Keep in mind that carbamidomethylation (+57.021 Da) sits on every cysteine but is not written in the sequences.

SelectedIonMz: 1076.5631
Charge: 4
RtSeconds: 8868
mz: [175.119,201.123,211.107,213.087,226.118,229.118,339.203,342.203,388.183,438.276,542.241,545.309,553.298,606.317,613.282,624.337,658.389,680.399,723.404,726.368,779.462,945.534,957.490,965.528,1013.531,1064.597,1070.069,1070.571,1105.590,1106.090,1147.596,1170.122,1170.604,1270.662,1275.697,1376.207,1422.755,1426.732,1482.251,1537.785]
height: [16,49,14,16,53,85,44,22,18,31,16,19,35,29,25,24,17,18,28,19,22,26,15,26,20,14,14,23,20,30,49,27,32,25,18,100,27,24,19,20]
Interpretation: EVLPQLVDAVTSAQTPDSLEAILDFLDFKSDSSIILQER
Assignment confidence: 0.99
Calculated mass: 4302.2159 Da
Precursor error: +1.7 ppm
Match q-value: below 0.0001
Protein: Microsomal triglyceride transfer protein large subunit (Mttp, O08601)
Position in protein: 354-392
Taxon: Mus musculus
Precursor neutral mass: 4302.223 Da
Ion assignments: y1 at 175.119, a2 at 201.123, b2-H2O at 211.107, int. PD at 213.087, int. PQ at 226.118, b2 at 229.118, int. LPQ at 339.203, b3 at 342.203, int. TSAQ at 388.183, y4 at 545.309, int. PQLVD at 553.298, int. PDSLEA at 613.282, int. PQLVDA at 624.337, y5 at 658.389, b6 at 680.399, b7 at 779.462, y8 at 945.534, b9 at 965.528, y17²⁺ at 1013.531, b10 at 1064.597, y18²⁺ at 1070.069, y18²⁺ iso1 at 1070.571, y19²⁺ at 1105.590, y19²⁺ iso1 at 1106.090, y10 at 1147.596, y11 at 1275.697, y24²⁺ at 1376.207, y12 at 1422.755, y25²⁺ at 1426.732, y26-NH3²⁺ at 1482.251, y13 at 1537.785

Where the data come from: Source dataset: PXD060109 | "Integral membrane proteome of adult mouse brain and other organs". Sample origin: Mus musculus. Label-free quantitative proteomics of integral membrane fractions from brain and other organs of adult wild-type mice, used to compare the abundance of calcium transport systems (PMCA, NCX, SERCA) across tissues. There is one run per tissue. Sample details: genotype: wild type; material: intestine; extract: integral membrane fraction (carbonate-extracted); time: adult. Digestion protease: trypsin.